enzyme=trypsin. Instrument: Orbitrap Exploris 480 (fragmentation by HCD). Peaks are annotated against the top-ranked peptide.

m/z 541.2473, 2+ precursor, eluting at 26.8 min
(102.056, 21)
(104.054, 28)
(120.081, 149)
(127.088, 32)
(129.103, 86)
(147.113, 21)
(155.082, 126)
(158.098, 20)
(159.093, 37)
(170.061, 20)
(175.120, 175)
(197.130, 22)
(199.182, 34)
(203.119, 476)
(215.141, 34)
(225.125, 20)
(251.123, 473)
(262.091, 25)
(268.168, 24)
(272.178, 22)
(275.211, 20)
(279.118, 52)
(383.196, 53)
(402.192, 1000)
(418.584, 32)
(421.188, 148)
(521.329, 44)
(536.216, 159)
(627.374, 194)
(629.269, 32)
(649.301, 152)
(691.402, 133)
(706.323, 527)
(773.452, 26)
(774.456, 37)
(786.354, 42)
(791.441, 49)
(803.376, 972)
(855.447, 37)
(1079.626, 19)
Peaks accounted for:
175.120,y1
421.188,y3
536.216,y4
649.301,y5
706.323,y6
803.376,y7
402.192,y7^2+
279.118,b2
786.354,y7-17
251.123,a2
127.088,internal-PG-28
155.082,internal-PG
268.168,internal-PGL
383.196,internal-PGLD
104.054,immonium M
120.081,immonium F
Proposed sequence: FMPGLDMDR
Chance of being right: 0.99
Other contenders: nothing close
Modified residues: none
Formula: C46H72N12O14S2
Explained intensity: 74%
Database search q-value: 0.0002
Protein match: 23S rRNA (Guanosine(2251)-2'-O)-methyltransferase RlmB (C3Y92_03130, A0A4P6HQK9)